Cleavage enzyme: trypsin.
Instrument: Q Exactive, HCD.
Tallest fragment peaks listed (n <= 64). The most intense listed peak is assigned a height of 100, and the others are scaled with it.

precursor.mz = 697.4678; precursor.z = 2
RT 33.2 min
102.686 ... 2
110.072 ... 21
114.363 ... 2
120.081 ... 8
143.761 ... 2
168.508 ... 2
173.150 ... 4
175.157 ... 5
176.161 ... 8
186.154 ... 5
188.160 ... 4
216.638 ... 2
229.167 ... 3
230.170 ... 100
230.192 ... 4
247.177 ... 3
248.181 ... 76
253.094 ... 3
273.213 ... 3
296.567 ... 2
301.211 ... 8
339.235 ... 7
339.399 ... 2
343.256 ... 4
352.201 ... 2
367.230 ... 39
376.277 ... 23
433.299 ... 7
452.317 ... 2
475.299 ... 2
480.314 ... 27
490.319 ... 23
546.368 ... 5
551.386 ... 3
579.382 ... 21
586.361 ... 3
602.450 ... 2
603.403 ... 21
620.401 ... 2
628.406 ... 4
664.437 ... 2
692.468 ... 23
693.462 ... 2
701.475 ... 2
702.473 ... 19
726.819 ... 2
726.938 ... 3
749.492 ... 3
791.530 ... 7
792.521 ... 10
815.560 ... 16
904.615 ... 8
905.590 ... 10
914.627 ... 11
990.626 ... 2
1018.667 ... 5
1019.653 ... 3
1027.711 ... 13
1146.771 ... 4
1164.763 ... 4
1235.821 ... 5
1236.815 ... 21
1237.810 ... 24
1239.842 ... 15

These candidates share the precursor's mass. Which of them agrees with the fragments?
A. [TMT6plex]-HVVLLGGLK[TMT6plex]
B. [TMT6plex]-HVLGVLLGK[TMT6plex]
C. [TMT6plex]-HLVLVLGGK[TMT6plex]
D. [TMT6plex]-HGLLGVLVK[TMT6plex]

The answer is C. b and y ions that find a matching peak: 7 for A, 7 for B, 15 for C and 4 for D.

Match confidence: 99%
Labelled peaks: 376.28 y1 | 433.30 y2 | 490.32 y3 | 603.40 y4 | 702.47 y5 | 815.56 y6 | 914.63 y7 | 1027.71 y8 | 367.23 b1 | 480.31 b2 | 579.38 b3 | 692.47 b4 | 791.53 b5 | 904.62 b6 | 1018.67 b8 | 339.24 a1 | 452.32 a2 | 551.39 a3 | 110.07 Imm-H | 230.17 tag ion